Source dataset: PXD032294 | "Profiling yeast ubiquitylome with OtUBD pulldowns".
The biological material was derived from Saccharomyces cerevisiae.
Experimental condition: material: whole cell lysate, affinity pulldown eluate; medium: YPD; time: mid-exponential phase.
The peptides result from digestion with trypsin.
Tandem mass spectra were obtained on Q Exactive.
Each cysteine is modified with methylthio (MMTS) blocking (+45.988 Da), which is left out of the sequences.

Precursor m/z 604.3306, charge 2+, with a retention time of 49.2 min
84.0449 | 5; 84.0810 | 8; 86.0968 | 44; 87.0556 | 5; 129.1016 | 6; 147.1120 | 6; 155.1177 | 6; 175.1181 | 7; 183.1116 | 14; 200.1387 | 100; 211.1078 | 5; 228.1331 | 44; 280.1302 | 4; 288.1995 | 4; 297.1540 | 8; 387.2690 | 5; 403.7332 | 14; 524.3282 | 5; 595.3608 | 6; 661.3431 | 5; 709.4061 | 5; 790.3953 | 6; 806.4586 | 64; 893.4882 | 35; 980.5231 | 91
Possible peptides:
* NLSSPNAHVIR (prob. 0.99)
Theoretical neutral mass: 1206.6469 Da
Precursor mass error: -0.2 ppm
Intensity explained: 88%
Measured neutral mass: 1206.647 Da
Order not fixed by the main ion series: N1-L2
Labelled peaks:
175.1181: y(1)
288.1995: y(2)
387.2690: y(3)
524.3282: y(4)
595.3608: y(5)
709.4061: y(6)
806.4586: y(7)
403.7332: y(7)^2
893.4882: y(8)
980.5231: y(9)
228.1331: b(2)
211.1078: b(2)-NH3
297.1540: b(3)-H2O
87.0556: a(1)
200.1387: a(2)
86.0968: immonium L/I